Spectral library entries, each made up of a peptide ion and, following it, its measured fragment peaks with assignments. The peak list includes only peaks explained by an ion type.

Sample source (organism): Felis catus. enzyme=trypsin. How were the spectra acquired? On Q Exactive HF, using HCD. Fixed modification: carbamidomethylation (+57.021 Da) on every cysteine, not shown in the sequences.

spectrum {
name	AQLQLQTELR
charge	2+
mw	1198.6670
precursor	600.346
# Peak m/z, rel. int. (%), assignment
84.045, 30, E-H2O immonium
86.097, 100, L/I immonium
101.071, 18, Q immonium
102.055, 15, E immonium
175.119, 22, y1
183.075, 35, b2-NH3
200.102, 49, b2
288.202, 22, y2
646.342, 10, y5
759.431, 19, y6
887.483, 13, y7
1000.571, 43, y8
}
Match confidence: 0.99